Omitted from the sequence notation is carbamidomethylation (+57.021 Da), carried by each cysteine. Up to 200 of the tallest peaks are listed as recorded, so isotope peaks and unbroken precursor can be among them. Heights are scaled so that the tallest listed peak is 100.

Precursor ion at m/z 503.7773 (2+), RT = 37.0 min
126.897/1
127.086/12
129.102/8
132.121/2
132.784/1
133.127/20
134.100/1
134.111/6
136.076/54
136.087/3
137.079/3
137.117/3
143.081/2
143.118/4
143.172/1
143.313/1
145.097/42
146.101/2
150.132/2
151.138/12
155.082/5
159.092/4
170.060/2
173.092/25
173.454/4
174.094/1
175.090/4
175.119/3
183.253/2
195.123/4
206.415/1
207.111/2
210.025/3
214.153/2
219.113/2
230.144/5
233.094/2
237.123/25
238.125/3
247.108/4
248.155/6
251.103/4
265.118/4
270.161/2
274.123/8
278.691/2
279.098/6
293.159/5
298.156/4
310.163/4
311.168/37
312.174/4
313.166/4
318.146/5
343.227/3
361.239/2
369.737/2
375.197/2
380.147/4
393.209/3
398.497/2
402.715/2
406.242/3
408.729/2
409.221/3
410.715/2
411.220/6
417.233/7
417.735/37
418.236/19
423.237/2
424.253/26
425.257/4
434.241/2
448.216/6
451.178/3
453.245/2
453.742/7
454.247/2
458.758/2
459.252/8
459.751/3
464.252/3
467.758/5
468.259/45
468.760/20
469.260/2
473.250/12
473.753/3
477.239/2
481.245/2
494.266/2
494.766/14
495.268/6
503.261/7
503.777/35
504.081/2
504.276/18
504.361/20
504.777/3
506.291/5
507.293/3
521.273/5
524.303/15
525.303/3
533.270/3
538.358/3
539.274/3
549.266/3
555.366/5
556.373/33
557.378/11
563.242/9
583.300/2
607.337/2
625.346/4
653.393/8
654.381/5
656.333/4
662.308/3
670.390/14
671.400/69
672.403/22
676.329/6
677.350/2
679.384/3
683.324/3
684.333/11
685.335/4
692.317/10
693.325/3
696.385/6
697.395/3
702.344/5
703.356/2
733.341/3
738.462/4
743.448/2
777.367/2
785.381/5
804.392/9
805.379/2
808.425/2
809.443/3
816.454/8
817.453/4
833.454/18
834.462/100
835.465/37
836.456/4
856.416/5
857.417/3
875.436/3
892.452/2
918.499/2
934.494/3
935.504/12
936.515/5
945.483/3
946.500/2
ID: ATYDK[+4.0251]LCK[+4.0251]
Estimated confidence: confident
Modifications: a SILAC label on K5 and a SILAC label on K8; Theoretical neutral mass: 1005.5405 Da; Explained intensity: 68%; Backbone bonds with an ion: 7 of 7; Protein: Small ribosomal subunit protein eS25 (RPS25, P62851); Species: Homo sapiens
Marked peaks: 151.14 (y1); 311.17 (y2); 424.25 (y3); 556.37 (y4); 278.69 (y4²⁺); 671.40 (y5); 834.46 (y6); 417.74 (y6²⁺); 935.50 (y7); 468.26 (y7²⁺); 173.09 (b2); 451.18 (b4); 583.30 (b5); 696.39 (b6); 856.42 (b7); 133.13 (y1-H2O); 134.11 (y1-NH3); 293.16 (y2-H2O); 406.24 (y3-H2O); 538.36 (y4-H2O); 653.39 (y5-H2O); 816.45 (y6-H2O); 408.73 (y6-H2O²⁺); 409.22 (y6-NH3²⁺); 459.25 (y7-H2O²⁺); 155.08 (b2-H2O); 318.15 (b3-H2O); 145.10 (a2); 503.78 (precursor²⁺); 237.12 (TY-CO internal); 247.11 (TY-H2O internal); 248.16 (DK[+4.0251] internal); 251.10 (YD-CO internal); 265.12 (TY internal); 274.12 (LC internal); 279.10 (YD internal); 361.24 (DK[+4.0251]L internal); 380.15 (TYD internal); 411.22 (YDK[+4.0251] internal); 524.30 (YDK[+4.0251]L internal); 136.08 (imm(Y)); 137.08 (imm(Y) 13C); 146.10 (a2 13C); 174.09 (b2 13C); 238.13 (TY-CO internal 13C); 312.17 (y2 13C); 418.24 (y6²⁺ 13C); 425.26 (y3 13C); 459.75 (y7-H2O²⁺ 13C); 468.76 (y7²⁺ 13C); 469.26 (y7²⁺ 13C2); 504.28 (precursor²⁺ 13C); 504.78 (precursor²⁺ 13C2); 525.30 (YDK[+4.0251]L internal 13C); 557.38 (y4 13C); 672.40 (y5 13C); 697.40 (b6 13C); 817.45 (y6-H2O 13C); 835.47 (y6 13C); 857.42 (b7 13C); 936.52 (y7 13C)

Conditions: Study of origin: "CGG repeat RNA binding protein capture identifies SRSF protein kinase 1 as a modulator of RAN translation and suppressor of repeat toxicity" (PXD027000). Sample organism: Homo sapiens. The sample: strain: HEK293T; material: cells; extract: FLAG pull-down of PP7-tagged RNA. Protease used: trypsin. Fragmentation was carried out by HCD, with Orbitrap Fusion as the instrument.